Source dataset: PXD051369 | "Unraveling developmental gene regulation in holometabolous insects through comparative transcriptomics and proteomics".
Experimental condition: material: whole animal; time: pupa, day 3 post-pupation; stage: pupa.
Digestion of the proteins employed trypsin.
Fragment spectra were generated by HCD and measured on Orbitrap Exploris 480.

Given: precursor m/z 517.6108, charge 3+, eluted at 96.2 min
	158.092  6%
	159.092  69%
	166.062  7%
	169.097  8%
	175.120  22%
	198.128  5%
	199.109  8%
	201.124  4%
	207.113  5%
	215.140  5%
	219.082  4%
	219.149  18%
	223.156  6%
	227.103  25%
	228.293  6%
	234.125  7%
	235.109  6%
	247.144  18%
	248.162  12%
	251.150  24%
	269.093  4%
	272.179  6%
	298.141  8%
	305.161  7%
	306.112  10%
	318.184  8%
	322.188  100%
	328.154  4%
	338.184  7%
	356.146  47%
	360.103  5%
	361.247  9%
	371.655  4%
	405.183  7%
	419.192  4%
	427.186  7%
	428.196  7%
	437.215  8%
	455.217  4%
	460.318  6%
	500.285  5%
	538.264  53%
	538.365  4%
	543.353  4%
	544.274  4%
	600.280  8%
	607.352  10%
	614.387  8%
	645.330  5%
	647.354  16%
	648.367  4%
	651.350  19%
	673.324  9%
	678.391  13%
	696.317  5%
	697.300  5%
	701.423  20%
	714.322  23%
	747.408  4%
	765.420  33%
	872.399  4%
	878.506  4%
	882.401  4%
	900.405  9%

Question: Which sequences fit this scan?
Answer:
1. VFAPEEISAM[Oxidation]VLTK [99%]

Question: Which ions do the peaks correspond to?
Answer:
219.149: a2
247.144: b2
248.162: y2
318.184: b3
361.247: y3
460.318: y4
543.353: y5-CH4SO
544.274: b5
607.352: y5
614.387: y6-CH4SO
645.330: a6
673.324: b6
678.391: y6
701.423: y7-CH4SO
747.408: y7-H2O
765.420: y7
878.506: y8
Probably co-isolated: LHSFDNWITDFR (3+, m/z 517.58): y1 175.120, b2 251.150, y2 322.188, b3 338.184, y3 437.215, y4 538.264, b5 600.280, y5 651.350, b6 714.322, b7 900.405